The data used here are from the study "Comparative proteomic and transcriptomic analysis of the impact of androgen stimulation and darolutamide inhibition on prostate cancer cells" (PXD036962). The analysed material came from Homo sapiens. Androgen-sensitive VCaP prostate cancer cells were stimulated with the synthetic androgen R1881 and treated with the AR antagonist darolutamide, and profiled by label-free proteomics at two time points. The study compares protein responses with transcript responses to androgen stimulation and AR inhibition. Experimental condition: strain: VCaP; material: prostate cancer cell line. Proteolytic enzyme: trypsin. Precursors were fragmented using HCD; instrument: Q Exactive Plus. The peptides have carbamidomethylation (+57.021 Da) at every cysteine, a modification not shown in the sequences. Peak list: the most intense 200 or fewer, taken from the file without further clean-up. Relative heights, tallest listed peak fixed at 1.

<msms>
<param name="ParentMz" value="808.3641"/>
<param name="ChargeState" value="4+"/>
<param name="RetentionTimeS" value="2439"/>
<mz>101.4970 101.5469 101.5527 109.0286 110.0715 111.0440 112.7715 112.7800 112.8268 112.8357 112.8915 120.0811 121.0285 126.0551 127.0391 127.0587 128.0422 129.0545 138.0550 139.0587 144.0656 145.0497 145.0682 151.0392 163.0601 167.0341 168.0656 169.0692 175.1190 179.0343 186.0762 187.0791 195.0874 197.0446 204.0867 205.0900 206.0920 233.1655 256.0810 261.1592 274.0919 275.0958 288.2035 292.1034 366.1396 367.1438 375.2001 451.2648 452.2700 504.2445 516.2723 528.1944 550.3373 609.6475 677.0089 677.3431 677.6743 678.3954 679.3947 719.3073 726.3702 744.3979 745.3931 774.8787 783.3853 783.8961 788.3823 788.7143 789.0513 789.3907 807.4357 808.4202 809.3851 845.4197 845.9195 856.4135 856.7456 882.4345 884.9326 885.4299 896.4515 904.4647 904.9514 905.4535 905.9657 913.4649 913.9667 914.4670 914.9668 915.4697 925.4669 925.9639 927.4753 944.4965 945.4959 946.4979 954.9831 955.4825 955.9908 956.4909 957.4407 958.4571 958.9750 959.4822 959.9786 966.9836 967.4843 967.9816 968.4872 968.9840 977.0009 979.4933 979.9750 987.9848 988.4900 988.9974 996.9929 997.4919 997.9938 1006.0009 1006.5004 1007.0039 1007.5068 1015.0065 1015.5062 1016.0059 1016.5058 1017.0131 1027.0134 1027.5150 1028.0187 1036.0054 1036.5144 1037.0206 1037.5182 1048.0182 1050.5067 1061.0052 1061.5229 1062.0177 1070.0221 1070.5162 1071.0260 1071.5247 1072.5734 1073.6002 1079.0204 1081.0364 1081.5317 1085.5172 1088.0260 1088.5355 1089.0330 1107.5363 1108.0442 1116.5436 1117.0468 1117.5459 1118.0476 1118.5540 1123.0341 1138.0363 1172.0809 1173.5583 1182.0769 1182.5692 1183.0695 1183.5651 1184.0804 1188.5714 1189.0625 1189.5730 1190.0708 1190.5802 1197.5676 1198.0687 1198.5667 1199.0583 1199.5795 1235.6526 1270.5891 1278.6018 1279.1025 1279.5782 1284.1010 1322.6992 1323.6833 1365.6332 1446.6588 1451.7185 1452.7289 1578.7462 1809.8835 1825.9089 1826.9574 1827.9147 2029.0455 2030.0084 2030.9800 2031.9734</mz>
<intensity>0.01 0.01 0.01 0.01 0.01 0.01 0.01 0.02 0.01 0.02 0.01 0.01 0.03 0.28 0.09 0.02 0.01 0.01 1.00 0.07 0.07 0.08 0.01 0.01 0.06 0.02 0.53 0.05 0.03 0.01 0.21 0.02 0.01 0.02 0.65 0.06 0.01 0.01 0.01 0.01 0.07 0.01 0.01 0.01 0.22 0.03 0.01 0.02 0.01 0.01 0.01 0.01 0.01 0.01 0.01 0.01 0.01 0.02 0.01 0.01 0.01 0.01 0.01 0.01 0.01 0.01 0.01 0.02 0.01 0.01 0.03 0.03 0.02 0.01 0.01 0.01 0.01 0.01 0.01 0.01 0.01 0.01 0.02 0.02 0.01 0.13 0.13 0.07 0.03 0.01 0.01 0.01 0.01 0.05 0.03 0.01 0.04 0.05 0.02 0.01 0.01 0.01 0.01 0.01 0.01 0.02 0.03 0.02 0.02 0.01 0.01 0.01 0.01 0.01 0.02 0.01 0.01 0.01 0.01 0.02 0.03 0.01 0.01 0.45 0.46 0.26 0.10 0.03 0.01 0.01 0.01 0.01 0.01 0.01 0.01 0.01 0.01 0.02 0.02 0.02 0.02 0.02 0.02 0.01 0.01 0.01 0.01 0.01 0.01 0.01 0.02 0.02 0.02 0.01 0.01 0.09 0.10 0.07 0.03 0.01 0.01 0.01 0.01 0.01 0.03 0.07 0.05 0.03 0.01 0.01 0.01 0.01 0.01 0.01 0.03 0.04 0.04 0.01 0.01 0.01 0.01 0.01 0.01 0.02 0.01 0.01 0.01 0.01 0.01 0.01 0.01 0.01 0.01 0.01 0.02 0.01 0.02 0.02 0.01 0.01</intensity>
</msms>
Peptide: FLN[Glycan:HexNAc3Hex4Fuc1]ESYKHEQVYIR as its M+1 isotope
ID confidence: 90%
Mods: an N-glycan of composition HexNAc3Hex4Fuc1 on N3; Calculated monoisotopic mass: 3228.4232 Da; Intensity explained: 69%; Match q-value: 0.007; Protein match: Prostatic acid phosphatase (ACP3, P15309); Position in protein: 92-105; Taxon: Homo sapiens; Observed mass: 3229.427 Da (M+1 peak); Residues whose order the peaks leave open: F1-E4, H8-E9, Y12-I13
What each peak is: imm F at 120.0811, oxonium HexNAc fragment at 138.0550, oxonium HexNAc fragment 13C at 139.0587, oxonium HexNAc fragment at 144.0656, oxonium HexNAc fragment 13C at 145.0682, oxonium HexNAc-2H2O at 168.0656, oxonium HexNAc-2H2O 13C at 169.0692, y1 at 175.1190, oxonium HexNAc-H2O at 186.0762, oxonium HexNAc-H2O 13C at 187.0791, oxonium HexNAc at 204.0867, oxonium HexNAc 13C at 205.0900, oxonium HexNAc 13C2 at 206.0920, oxonium HexHexNAc at 366.1396, oxonium HexHexNAc 13C at 367.1438, y3 at 451.2648, y3 13C at 452.2700, oxonium Hex2HexNAc at 528.1944, y4 at 550.3373, Y1^3 at 677.0089, Y1^3 13C at 677.3431, Y1^3 13C2 at 677.6743, y5 at 678.3954, y5 13C at 679.3947, Y0^2 at 913.4649, Y0^2 13C at 913.9667, Y0^2 13C2 at 914.4670, Y0^2 13C3 at 914.9668, y7 at 944.4965, y7 13C at 945.4959, y7 13C2 at 946.4979, Y1^2 at 1015.0065, Y1^2 13C at 1015.5062, Y1^2 13C2 at 1016.0059, Y1^2 13C3 at 1016.5058, y8 at 1072.5734, Y1+Fuc^2 at 1088.0260, Y1+Fuc^2 13C at 1088.5355, Y1+Fuc^2 13C2 at 1089.0330, Y2^2 at 1116.5436, Y2^2 13C at 1117.0468, Y2^2 13C2 at 1117.5459, Y2^2 13C3 at 1118.0476, Y3^2 at 1197.5676, Y3^2 13C at 1198.0687, Y3^2 13C2 at 1198.5667, Y3^2 13C3 at 1199.0583, y9 at 1235.6526, Y4^2 at 1278.6018, Y4^2 13C at 1279.1025, y10 at 1322.6992